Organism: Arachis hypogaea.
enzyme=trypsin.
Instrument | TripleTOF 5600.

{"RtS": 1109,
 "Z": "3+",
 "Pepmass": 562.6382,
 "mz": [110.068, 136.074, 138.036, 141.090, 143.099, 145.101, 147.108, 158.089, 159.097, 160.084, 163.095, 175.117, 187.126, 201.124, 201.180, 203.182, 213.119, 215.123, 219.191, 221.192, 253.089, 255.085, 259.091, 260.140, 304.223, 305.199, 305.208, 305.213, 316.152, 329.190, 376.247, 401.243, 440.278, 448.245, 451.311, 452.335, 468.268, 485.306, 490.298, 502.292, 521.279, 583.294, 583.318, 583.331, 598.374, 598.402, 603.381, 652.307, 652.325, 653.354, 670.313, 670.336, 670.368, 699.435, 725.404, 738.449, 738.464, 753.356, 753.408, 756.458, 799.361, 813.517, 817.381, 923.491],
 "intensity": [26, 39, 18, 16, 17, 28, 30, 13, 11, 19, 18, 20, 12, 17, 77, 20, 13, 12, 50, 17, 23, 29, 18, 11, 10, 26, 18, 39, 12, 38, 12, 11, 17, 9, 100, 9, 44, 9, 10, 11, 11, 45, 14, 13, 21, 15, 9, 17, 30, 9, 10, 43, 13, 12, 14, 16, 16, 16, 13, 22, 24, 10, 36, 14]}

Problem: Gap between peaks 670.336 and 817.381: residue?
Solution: Subtraction gives 147.045, which matches the residue mass of methionine (M) with oxidation (147.035).

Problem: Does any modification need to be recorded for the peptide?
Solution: Yep: an iTRAQ 8-plex tag on the N-terminus, oxidation on M4 and an iTRAQ 8-plex tag on K9.

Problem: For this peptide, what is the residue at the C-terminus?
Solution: K, that is, lysine.

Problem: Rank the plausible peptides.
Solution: [iTRAQ8plex]-YDSM[Oxidation]LGTFK[iTRAQ8plex] - near certain

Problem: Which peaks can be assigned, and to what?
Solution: y_1 at 451.31; b_2 at 583.29; b_1 at 468.27; b_3 at 670.34; Y immonium at 136.07; cleaved tag at 305.21; b_4 at 817.38; b_3-H2O at 652.33; b_4-H2O at 799.36; y_4 at 756.46; a_1 at 440.28; y_4-H2O at 738.45; y_3 at 699.44

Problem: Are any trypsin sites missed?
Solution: Zero.

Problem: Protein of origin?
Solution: Glyceraldehyde-3-phosphate dehydrogenase (Ahy_A07g034900, A0A445CD15), residues 132 to 140; number of other genes with the same peptide: 2.